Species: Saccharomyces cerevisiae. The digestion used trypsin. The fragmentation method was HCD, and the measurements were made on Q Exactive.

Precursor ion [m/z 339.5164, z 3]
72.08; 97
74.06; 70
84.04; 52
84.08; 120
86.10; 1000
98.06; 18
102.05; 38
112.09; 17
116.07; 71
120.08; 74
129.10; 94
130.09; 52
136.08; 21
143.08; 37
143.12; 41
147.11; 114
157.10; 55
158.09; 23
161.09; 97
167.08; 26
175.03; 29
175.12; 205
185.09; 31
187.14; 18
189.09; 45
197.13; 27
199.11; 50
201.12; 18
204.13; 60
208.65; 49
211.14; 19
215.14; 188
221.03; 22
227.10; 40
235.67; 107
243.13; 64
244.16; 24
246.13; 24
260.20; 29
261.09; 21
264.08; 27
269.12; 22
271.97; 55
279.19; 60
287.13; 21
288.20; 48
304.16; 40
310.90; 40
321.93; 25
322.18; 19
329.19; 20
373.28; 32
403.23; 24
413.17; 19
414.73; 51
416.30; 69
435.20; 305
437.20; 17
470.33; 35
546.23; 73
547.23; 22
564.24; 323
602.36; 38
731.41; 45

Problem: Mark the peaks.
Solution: y1+ (147.11), y1++ (74.06), y3+ (416.30), y3++ (208.65), y5+ (602.36), y6+ (731.41), y7++ (414.73), b2+ (189.09), y1-H2O+ (129.10), y1-NH3+ (130.09), a2+ (161.09), PEAD internal (413.17), E-H2O immonium (84.04), K-NH3 immonium (84.08), L/I immonium (86.10), E immonium (102.05), R-NH3 immonium (112.09)

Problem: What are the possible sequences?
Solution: TSPEADLRK
Chance of being right: 0.98

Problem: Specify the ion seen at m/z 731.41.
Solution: The peak at m/z 731.41 comes from y6+, that is, the last 6 residues (EADLRK), charge 1+.

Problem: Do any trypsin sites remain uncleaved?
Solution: Total missed: 1 (after R8).